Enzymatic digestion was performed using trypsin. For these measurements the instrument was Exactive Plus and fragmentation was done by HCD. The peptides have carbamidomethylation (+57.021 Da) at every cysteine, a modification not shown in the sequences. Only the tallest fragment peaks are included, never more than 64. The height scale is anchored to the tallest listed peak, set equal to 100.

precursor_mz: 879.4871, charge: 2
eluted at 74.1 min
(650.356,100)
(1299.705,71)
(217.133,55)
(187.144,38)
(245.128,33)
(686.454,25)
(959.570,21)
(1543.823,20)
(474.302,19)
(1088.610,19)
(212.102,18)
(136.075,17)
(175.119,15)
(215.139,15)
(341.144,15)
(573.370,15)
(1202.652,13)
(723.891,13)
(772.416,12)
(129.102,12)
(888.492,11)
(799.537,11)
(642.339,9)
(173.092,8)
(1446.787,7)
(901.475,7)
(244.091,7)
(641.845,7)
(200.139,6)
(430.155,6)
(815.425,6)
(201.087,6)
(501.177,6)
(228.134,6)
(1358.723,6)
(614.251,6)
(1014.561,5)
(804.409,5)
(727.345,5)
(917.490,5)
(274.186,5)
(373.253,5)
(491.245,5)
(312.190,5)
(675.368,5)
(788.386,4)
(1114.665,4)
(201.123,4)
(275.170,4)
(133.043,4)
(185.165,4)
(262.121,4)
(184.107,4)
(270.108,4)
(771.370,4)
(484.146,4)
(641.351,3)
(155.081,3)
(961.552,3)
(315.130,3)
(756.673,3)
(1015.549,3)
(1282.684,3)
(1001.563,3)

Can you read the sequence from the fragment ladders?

Taking the precursor at m/z 879.4871 with its charge of 2+, we get a neutral mass of 1756.960 Da.

y ions: C-terminus first, starting mass water plus a proton (19.018):
y1 175.119: +156.101 = R
y2 274.186: +99.067 = V
y3 373.253: +99.067 = V
y4 474.302: +101.049 = T
y5 573.370: +99.068 = V
y6 686.454: +113.084 = L/I
y7 799.537: +113.083 = L/I
y8 959.570: +160.033 = C(+57.02)
y9 1088.610: +129.040 = E
y10 1202.652: +114.042 = N
y11 1299.705: +97.053 = P
y13 1543.823: +244.118 = a mass that would fit F + P, or L/I + M
The whole peptide (MH+) lies 214.14 above the last y ion, matching a mass that would fit L/I + T

b series, read from the N-terminus, starting from a proton (1.007):
b2 215.139: +214.132 = a mass that would fit L/I + T
b3 312.190: +97.051 = P

Across the two ladders, b 312.190 to the complement of y 1299.705: 147.08 = F

So far the sequence reads [214.132 Da]PFPNECLLVTVVR, with masses in place of the unread parts. Read L as L or I.

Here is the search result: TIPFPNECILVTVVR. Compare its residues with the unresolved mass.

The gap of 214.132 is TI, calculated 214.132.
Peptide mass: 1756.955 Da (calculated).

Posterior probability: 0.99
Assignments: 133.043 [immonium C(cam)] | 175.119 [y1] | 184.107 [int PN-CO] | 187.144 [a2] | 201.123 [int VT] | 212.102 [int PN] | 215.139 [b2] | 217.133 [int PF-CO] | 244.091 [int NE] | 245.128 [int PF] | 274.186 [y2] | 312.190 [b3] | 341.144 [int PNE] | 373.253 [y3] | 474.302 [y4] | 501.177 [int PNEC] | 573.370 [y5] | 641.351 [y11-H2O++] | 641.845 [y11-NH3++] | 650.356 [y11++] | 686.454 [y6] | 723.891 [y12++] | 727.345 [int PNECIL] | 772.416 [y13++] | 799.537 [y7] | 959.570 [y8] | 1088.610 [y9] | 1202.652 [y10] | 1282.684 [y11-NH3] | 1299.705 [y11] | 1543.823 [y13]